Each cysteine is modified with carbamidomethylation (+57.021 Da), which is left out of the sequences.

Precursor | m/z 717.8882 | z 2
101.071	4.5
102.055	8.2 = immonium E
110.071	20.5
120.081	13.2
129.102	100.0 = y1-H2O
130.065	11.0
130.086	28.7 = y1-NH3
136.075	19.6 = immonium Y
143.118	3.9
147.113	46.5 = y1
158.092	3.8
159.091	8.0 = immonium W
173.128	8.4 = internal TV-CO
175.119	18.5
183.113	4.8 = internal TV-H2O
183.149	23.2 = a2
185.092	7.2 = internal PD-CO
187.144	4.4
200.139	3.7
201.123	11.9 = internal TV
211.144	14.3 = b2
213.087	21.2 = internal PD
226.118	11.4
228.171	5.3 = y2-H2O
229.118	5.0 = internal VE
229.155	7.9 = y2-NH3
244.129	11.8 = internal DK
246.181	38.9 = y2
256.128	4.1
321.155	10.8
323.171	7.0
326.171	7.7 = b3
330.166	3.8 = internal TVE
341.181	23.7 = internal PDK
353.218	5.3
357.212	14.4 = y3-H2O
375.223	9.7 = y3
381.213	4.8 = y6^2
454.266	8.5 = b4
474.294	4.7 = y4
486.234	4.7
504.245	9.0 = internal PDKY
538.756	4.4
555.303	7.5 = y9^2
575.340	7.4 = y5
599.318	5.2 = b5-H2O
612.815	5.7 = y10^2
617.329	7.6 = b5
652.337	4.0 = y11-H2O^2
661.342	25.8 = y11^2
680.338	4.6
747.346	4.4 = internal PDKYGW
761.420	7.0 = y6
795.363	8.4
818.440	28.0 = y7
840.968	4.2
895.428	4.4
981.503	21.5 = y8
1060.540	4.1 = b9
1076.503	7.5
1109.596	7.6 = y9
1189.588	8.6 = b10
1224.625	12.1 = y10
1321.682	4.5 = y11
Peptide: LPDKYGWTVEVK
Assignment confidence: secure
Chemical formula: C68H103N15O19 | Calculated mass: 1433.7555 Da | Backbone bonds with an ion: 11 of 11 | Precursor neutral mass: 1433.762 Da

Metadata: Sample: Roseburia intestinalis L1-82. Conditions of this sample: strain: L1-82; genome: PRJNA30005; medium: YCFA with 0.5% glucose; time: mid-exponential phase. The protease used was trypsin. The mass spectrometer used was Q Exactive, with HCD as the fragmentation method.